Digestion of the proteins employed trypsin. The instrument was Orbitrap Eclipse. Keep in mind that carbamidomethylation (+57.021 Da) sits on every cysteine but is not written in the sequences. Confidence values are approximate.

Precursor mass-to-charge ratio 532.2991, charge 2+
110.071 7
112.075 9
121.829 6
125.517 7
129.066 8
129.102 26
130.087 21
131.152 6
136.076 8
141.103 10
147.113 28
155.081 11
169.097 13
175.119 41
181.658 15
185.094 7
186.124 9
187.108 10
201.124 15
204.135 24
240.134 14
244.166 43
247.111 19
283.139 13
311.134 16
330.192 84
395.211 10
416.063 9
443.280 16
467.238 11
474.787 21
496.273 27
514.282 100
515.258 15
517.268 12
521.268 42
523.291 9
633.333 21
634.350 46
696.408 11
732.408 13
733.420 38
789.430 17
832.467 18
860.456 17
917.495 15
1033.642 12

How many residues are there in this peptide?
Peptide length = 10 residues.

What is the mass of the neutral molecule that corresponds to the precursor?
1062.584 Da. Working: subtract the proton mass 1.00728 from the m/z, then multiply by 2.

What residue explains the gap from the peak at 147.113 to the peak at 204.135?
Here the gap is 57.022, a match for glycine (G) with its residue mass of 57.021.

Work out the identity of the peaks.
147.11: y1
204.14: y2
474.79: y9++
633.33: b5
732.41: b6
789.43: b7
395.21: b7++
860.46: b8
917.50: b9
129.10: y1-H2O
130.09: y1-NH3
186.12: y2-H2O
187.11: y2-NH3
832.47: a8
523.29: precursor-H2O++
136.08: Y immonium

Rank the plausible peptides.
DRYVVVGAGK
Chance of being right: 0.99

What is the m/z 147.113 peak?
The signal at m/z 147.113 corresponds to y1, namely the last residue (K), charge 1+.

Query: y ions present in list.
y1, y2 and y9.

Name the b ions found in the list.
b5, b6, b7, b8 and b9.

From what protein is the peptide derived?
Uncharacterized protein Rv2000 (Rv2000, P9WLN7), residues 247 to 256.